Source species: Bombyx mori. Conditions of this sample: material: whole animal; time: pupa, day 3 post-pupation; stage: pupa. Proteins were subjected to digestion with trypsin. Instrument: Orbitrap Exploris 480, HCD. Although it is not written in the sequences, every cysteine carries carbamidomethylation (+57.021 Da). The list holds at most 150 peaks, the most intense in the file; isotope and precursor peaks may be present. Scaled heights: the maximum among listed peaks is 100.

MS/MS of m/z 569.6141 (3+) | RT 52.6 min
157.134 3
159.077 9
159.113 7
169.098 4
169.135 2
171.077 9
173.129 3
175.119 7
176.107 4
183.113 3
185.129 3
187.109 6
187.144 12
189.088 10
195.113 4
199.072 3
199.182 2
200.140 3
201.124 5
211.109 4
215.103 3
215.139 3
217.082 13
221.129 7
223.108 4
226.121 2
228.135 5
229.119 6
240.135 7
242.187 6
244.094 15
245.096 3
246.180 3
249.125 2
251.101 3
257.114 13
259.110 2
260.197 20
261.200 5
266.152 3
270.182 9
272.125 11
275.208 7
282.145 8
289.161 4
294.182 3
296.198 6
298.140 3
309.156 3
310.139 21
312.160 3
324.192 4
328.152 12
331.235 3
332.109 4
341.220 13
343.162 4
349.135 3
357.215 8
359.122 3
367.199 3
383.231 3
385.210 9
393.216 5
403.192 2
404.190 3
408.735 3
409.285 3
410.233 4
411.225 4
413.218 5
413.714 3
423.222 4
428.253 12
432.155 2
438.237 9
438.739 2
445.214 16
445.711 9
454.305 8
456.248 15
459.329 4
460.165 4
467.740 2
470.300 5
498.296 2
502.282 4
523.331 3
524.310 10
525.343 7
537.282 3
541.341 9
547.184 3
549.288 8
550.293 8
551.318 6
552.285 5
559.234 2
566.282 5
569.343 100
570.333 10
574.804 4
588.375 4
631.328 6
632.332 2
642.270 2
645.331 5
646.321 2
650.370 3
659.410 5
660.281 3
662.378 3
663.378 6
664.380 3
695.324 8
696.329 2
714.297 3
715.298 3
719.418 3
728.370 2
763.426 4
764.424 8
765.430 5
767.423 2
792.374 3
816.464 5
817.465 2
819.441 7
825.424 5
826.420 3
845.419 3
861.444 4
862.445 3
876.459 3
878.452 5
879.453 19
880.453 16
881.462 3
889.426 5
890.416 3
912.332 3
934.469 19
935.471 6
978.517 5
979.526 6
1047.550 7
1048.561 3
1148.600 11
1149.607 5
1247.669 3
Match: TDDQVTIDCAEAIKK
Conf.: very strong, 99%
Could also be: none
Modifications: only the fixed ones; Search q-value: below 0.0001; Measured neutral mass: 1705.820 Da; Order not fixed by the main ion series: T1-D2, A12-I13
Annotation:
189.088,a2
199.072,b2-H2O
217.082,b2
275.208,y2
332.109,b3
459.329,y4
460.165,b4
467.740,y8++
559.234,b5
574.804,y10++
588.375,y5
642.270,b6-H2O
659.410,y6
660.281,b6
819.441,y7
934.469,y8
935.471,y8 isotope
1047.550,y9
1048.561,y9 isotope
1148.600,y10
1149.607,y10 isotope
1247.669,y11